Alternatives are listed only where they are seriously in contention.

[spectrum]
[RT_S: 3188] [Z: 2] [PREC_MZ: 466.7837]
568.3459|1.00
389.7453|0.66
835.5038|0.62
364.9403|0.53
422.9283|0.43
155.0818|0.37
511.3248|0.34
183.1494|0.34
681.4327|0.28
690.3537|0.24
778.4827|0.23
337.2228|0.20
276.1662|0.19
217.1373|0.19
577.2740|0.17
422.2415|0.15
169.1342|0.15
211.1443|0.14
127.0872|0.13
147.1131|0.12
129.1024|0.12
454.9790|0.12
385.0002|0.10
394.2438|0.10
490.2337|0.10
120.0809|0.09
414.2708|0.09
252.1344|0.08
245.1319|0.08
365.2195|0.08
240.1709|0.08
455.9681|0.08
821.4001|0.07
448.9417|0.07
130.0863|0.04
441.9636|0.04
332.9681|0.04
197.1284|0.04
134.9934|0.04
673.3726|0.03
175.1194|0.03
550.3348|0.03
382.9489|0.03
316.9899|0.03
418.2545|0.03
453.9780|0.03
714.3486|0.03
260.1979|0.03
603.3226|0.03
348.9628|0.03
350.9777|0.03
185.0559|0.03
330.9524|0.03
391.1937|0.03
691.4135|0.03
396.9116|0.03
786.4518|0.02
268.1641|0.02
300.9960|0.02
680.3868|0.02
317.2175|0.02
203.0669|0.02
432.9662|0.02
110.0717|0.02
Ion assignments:
m/z 147.1131: y1 +K
m/z 260.1979: y2 +L
m/z 317.2175: y3 +G
m/z 414.2708: y4 +P
m/z 511.3248: y5 +P
m/z 568.3459: y6 +G
m/z 681.4327: y7 +I
m/z 778.4827: y8 +P
m/z 389.7453: y8(2+)
m/z 835.5038: y9 +G
m/z 418.2545: y9(2+)
m/z 155.0818: b2 +PG
m/z 252.1344: b3 +P
m/z 365.2195: b4 +I
m/z 422.2415: b5 +G
m/z 673.3726: b8 +PPG
m/z 786.4518: b9 +L
m/z 129.1024: y1-H2O
m/z 130.0863: y1-NH3
m/z 276.1662: y6-NH3(2+)
m/z 127.0872: a2
m/z 337.2228: a4
m/z 394.2438: a5
m/z 183.1494: int(PI-CO)
m/z 211.1443: int(PI)
m/z 268.1641: int(GPI)
Possible sequences: {"PGPIGPPGLK": "confident"}
Mods: none
Molecular formula: C44H73N11O11
Theoretical neutral mass: 931.5491 Da
From protein: Macrophage scavenger receptor types I and II (MSR1, P21757)
Location: 296-305
Neutral mass: 931.553 Da

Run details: The specimen is from Homo sapiens. Fragmentation technique: HCD.